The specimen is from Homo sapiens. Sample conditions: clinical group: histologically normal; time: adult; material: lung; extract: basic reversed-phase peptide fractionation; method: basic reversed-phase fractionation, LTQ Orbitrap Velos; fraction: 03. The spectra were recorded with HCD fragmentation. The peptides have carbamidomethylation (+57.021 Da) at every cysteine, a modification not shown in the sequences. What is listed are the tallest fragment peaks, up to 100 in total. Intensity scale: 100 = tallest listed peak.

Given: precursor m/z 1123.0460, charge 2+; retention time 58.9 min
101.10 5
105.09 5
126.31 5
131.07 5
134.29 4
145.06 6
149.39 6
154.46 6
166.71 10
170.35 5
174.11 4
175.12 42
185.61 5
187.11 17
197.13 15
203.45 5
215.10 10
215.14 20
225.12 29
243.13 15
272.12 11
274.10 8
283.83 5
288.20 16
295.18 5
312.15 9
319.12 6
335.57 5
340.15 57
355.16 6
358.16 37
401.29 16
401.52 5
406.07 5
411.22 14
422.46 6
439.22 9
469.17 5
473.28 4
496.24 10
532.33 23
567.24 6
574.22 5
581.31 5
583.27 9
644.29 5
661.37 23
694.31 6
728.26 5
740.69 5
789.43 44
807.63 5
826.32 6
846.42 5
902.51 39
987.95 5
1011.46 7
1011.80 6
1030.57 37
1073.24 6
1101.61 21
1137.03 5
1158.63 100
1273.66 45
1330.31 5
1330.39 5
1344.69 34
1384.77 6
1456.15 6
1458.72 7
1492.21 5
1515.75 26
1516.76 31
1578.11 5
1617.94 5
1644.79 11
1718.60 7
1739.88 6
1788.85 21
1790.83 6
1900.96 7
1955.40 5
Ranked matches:
1) ELDVGSEGNADGAQIQEMLLR 99%
Monoisotopic mass: 2244.0692 Da; Cleavages seen: 18 of 20
Annotation: 145.06 (internal GS), 175.12 (y1), 187.11 (internal DV-CO), 215.10 (internal DV), 215.14 (a2), 225.12 (b2-H2O), 243.13 (b2), 272.12 (internal DVG), 274.10 (internal GSE), 288.20 (y2), 340.15 (b3-H2O), 358.16 (b3), 401.29 (y3), 439.22 (b4-H2O), 496.24 (b5-H2O), 532.33 (y4), 583.27 (b6-H2O), 661.37 (y5), 789.43 (y6), 902.51 (y7), 1030.57 (y8), 1101.61 (y9), 1158.63 (y10), 1273.66 (y11), 1344.69 (y12), 1458.72 (y13), 1515.75 (y14), 1516.76 (y14 M+1), 1644.79 (y15), 1788.85 (y17)